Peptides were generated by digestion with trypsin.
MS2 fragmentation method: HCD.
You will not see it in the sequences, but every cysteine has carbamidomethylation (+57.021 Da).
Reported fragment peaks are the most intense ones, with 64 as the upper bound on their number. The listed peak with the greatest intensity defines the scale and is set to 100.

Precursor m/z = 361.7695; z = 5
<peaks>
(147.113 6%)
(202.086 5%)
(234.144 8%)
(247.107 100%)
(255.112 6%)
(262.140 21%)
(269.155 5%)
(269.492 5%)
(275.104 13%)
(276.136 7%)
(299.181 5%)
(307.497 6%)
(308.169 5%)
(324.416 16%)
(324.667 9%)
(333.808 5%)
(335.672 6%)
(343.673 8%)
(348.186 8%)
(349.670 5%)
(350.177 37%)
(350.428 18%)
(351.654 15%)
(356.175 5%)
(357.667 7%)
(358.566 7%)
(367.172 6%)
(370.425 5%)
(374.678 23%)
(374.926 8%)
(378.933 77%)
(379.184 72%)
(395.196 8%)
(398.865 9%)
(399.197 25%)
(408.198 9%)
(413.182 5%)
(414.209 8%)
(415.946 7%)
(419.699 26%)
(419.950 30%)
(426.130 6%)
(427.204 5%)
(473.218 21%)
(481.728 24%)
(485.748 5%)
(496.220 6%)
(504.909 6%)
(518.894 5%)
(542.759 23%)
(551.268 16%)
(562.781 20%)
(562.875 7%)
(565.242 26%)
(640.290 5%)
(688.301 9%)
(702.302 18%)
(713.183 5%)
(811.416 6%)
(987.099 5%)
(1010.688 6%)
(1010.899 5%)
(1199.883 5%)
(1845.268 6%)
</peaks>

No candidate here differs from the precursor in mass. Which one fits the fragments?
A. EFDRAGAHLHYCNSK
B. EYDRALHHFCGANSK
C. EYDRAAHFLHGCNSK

It is C, EYDRAAHFLHGCNSK. Ion matches (b and y): 3 for A, 5 for B and 10 for C.

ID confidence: confident, 99%
Marked peaks: y1 (147.11), y2 (234.14), b2-H2O (275.10), internal RAA (299.18), internal LHG (308.17), y3 (348.19), y6²⁺ (351.65), internal AHF (356.18), y9³⁺ (367.17), y7-H2O²⁺ (399.20), y7²⁺ (408.20), b7-H2O²⁺ (413.18), internal DRAA (414.21), y8-NH3²⁺ (473.22), y8²⁺ (481.73), y13³⁺ (504.91), y5 (565.24), b11-H2O²⁺ (640.29), b6-H2O (688.30), y6 (702.30)